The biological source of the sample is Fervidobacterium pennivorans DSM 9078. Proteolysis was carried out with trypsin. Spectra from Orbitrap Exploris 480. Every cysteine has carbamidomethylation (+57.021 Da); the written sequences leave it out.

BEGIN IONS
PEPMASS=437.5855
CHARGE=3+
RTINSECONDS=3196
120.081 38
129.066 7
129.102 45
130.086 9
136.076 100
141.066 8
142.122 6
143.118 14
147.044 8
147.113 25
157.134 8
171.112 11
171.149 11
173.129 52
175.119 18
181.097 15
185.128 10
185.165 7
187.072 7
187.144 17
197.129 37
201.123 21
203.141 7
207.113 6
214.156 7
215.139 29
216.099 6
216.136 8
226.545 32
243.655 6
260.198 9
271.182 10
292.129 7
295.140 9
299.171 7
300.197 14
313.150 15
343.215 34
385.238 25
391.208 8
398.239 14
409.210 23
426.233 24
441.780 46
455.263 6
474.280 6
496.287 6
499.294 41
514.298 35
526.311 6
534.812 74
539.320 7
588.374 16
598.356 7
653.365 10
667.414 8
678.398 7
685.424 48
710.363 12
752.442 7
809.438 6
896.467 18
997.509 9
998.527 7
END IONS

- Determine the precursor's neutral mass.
  First m/z − 1.00728, then × 3: 1309.735 Da.

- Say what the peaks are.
  y1 = 175.119 | y4++ = 271.182 | y6++ = 385.238 | y7++ = 441.780 | y8++ = 499.294 | y9++ = 534.812 | y6-NH3 = 752.442 | a2 = 215.139 | int(ERPI) = 496.287

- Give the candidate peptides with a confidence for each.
  1. ELADIVERPIR [0.99]
Likely also present: TVITSVEMFRK, charge 3, m/z 437.58; its peaks: y1 = 147.113 | b2 = 201.123 | y5 = 710.363 | y6 = 809.438 | y7 = 896.467 | y8 = 997.509